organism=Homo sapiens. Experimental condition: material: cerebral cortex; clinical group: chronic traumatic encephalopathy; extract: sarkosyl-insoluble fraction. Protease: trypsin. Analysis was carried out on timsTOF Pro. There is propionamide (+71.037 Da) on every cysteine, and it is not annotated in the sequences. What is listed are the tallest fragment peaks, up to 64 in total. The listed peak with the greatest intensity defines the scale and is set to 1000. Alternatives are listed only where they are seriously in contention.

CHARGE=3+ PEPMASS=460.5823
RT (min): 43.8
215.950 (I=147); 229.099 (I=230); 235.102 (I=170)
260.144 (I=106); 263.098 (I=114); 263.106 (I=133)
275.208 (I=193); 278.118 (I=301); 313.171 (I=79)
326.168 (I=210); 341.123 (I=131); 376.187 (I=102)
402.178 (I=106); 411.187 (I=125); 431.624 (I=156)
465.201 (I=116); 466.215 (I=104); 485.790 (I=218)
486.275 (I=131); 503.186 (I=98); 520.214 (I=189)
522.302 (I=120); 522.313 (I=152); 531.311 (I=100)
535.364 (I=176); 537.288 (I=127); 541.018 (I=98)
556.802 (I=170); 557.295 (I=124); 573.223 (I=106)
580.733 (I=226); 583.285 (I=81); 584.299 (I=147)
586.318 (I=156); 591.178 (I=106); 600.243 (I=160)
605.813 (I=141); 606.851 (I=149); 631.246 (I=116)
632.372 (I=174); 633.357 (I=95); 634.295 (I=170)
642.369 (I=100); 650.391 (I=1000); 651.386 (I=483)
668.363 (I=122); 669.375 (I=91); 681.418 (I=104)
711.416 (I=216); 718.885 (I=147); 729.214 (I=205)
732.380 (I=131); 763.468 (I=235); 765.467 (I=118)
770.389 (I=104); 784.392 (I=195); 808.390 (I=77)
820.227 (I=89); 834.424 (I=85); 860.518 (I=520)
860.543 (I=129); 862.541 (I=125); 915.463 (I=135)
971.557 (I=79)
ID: YNNQPIDFLKK (prob. 99%)
Monoisotopic mass: 1378.7245 Da; Error: +0.4 ppm; Cleavages seen: 6 of 10; From protein: Bleomycin hydrolase (BLMH, Q13867); Location: 300-310; Species: Homo sapiens; Order not shown by the fragments: Y1-N2, N3-Q4, F8-L9
Fragment matches: 275.208: y(2), 278.118: b(2), 326.168: PID internal, 376.187: IDF internal, 485.790: y(8)-H2O(2+), 486.275: y(8)-NH3(2+), 503.186: b(4)-NH3, 520.214: b(4), 535.364: y(4), 600.243: b(5)-NH3, 632.372: y(5)-H2O, 633.357: y(5)-NH3, 650.391: y(5), 763.468: y(6), 860.518: y(7), 971.557: y(8)-NH3